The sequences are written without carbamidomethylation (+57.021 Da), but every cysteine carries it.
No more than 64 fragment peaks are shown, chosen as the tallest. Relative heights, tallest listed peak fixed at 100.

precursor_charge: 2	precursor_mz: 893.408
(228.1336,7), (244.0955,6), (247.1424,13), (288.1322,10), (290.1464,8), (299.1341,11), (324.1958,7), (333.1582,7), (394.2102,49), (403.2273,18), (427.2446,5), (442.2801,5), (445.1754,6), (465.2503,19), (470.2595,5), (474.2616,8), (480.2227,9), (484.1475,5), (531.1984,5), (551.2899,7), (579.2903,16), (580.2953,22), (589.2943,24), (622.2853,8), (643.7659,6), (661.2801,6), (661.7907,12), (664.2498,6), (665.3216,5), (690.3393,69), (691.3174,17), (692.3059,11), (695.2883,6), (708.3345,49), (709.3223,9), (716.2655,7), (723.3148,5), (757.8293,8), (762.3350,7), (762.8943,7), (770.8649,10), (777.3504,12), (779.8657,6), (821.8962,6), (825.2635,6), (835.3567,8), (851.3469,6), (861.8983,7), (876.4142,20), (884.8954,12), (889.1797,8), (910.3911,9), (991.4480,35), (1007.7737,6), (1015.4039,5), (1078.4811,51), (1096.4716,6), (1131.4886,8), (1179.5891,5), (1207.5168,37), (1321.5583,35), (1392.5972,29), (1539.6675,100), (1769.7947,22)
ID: FVFANESDWTDALDR 99%
Calculated mass: 1784.8006 Da | Matched intensity: 68% | Backbone bonds with an ion: 12 of 14 | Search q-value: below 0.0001 | Protein: M61 glycyl aminopeptidase (CCNA_02622, A0A0H3CCL1) | Protein positions: 542-556 | Residues whose order the peaks leave open: F1-V2, D14-R15
Fragment ions: 247.1424 b2; 288.1322 internal-WT; 290.1464 y2; 394.2102 b3; 403.2273 y3; 465.2503 b4; 474.2616 y4; 579.2903 b5; 589.2943 y5; 661.2801 y11^2; 690.3393 y6; 691.3174 b6-NH3; 708.3345 b6; 777.3504 b7-H2O; 876.4142 y7; 884.8954 precursor-NH3^2; 910.3911 b8; 991.4480 y8; 1078.4811 y9; 1096.4716 b9; 1207.5168 y10; 1321.5583 y11; 1392.5972 y12; 1539.6675 y13

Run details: The sample derives from Caulobacter vibrioides NA1000. Sample details: strain: NA1000; medium: PYE. Enzymatic digestion was performed using trypsin. Instrument = timsTOF Pro.